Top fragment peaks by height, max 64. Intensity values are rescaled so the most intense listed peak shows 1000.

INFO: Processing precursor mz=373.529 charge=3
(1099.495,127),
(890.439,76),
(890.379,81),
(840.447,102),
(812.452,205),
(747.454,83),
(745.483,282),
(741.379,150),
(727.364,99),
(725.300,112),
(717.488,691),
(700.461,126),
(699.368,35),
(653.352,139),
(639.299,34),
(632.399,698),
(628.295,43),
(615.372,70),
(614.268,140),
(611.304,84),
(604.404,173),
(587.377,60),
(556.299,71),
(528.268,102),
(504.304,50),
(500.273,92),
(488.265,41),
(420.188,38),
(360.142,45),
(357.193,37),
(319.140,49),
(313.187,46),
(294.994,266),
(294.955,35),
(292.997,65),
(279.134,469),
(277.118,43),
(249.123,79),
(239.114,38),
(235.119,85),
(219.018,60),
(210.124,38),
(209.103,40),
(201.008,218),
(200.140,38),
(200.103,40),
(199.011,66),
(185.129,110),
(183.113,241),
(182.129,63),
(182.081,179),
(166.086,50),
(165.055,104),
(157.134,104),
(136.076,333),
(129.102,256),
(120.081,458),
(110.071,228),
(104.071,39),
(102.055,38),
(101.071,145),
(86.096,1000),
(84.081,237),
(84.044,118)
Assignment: IAQPHHGVPY
Posterior probability: 99%
Chemical formula: C52H75N15O13 | Monoisotopic mass: 1117.5669 Da | Bonds covered: 5 of 9 | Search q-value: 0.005 | From protein: Disks large-associated protein 5 (DLGAP5, Q15398) | Position in protein: 423-432 | Protein's organism: Homo sapiens | Order not shown by the fragments: I1-A2, P4-G7
Peaks accounted for:
(1099.495,127) (?),
(890.439,76) (?),
(890.379,81) (?),
(840.447,102) (b8+),
(812.452,205) (a8+),
(747.454,83) (?),
(745.483,282) (?),
(741.379,150) (b7+),
(727.364,99) (?),
(725.300,112) (?),
(717.488,691) (?),
(700.461,126) (?),
(699.368,35) (?),
(653.352,139) (?),
(639.299,34) (?),
(632.399,698) (?),
(628.295,43) (?),
(615.372,70) (?),
(614.268,140) (?),
(611.304,84) (?),
(604.404,173) (?),
(587.377,60) (?),
(556.299,71) (?),
(528.268,102) (internal PHHGV),
(504.304,50) (?),
(500.273,92) (?),
(488.265,41) (?),
(420.188,38) (?),
(360.142,45) (?),
(357.193,37) (?),
(319.140,49) (?),
(313.187,46) (b3+),
(294.994,266) (?),
(294.955,35) (?),
(292.997,65) (?),
(279.134,469) (y2+),
(277.118,43) (?),
(249.123,79) (?),
(239.114,38) (?),
(235.119,85) (?),
(219.018,60) (?),
(210.124,38) (?),
(209.103,40) (?),
(201.008,218) (?),
(200.140,38) (?),
(200.103,40) (?),
(199.011,66) (?),
(185.129,110) (b2+),
(183.113,241) (?),
(182.129,63) (?),
(182.081,179) (y1+),
(166.086,50) (?),
(165.055,104) (?),
(157.134,104) (a2+),
(136.076,333) (immonium Y),
(129.102,256) (?),
(120.081,458) (?),
(110.071,228) (immonium H),
(104.071,39) (?),
(102.055,38) (?),
(101.071,145) (immonium Q),
(86.096,1000) (immonium L/I),
(84.081,237) (?),
(84.044,118) (immonium Q-NH3)

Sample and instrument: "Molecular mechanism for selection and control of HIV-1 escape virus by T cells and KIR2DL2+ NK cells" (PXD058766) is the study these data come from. Organisms in this study: Homo sapiens and Human immunodeficiency virus 1. Digestion protocol: none (no protease). Analysis was carried out on Q Exactive HF.